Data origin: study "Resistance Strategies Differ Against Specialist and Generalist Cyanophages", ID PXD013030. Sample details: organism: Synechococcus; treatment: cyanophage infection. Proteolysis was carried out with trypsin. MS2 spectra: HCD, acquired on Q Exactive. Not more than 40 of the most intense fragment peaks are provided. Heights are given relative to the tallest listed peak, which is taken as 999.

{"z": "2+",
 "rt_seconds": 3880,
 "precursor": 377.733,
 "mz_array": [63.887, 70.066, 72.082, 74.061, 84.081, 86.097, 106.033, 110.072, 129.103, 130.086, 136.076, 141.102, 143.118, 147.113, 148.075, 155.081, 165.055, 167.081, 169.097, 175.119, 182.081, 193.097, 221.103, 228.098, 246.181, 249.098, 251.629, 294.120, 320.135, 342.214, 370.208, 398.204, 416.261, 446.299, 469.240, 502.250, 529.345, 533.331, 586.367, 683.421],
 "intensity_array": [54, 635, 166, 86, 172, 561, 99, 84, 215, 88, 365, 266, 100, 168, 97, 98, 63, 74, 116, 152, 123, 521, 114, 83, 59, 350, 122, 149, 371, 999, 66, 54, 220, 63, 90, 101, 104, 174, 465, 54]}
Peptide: APGIIQR
P(correct): 98%
Alternative assignments: none
Modifications: none
Formula: C33H59N11O9
Theoretical neutral mass: 753.4497 Da
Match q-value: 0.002
Measured neutral mass: 753.451 Da
Peptide ends: one end was not made by the enzyme
Residues the ladder does not order: I5-Q6
Ion assignments: 70.066 imm P, 86.097 imm L/I, 141.102 a2+, 155.081 int. PG, 169.097 b2+, 175.119 y1+, 342.214 y6++, 416.261 y3+, 529.345 y4+, 586.367 y5+, 683.421 y6+